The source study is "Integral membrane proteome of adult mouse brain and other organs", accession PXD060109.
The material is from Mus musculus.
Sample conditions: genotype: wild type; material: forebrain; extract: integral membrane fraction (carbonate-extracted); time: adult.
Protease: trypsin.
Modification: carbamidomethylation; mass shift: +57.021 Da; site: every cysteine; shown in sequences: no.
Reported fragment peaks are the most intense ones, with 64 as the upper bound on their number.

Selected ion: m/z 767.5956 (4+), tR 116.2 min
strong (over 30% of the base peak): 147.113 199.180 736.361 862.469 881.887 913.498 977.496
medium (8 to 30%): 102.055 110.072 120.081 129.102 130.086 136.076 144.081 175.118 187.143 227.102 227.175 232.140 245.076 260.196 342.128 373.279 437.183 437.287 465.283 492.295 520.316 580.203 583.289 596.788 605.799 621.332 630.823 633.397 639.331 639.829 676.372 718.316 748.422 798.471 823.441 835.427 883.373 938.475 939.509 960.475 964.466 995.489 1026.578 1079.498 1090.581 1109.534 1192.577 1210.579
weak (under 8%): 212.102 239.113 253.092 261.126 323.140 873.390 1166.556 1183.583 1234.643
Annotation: {"y1": 175.118, "y2": 232.140, "y4": 492.295, "y5": 621.332, "y6": 736.361, "y7": 835.427, "y8": 964.466, "y9": 1079.498, "b5": 580.203, "b16(2+)": 881.887, "immonium E": 102.055, "immonium F": 120.081}
Possible sequences:
  MGFEDPKDKNAQESANPEDEVDEFLGR, 90%
Mods: none | Chemical formula: C129H195N35O50S | Calculated monoisotopic mass: 3066.3513 Da | Precursor error: +0.7 ppm | Explained intensity: 20% | Cleavages seen: 10 of 26 | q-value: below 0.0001 | Source protein: Adenylate cyclase type 5 (Adcy5, P84309) | Location: 697-723 | Species: Mus musculus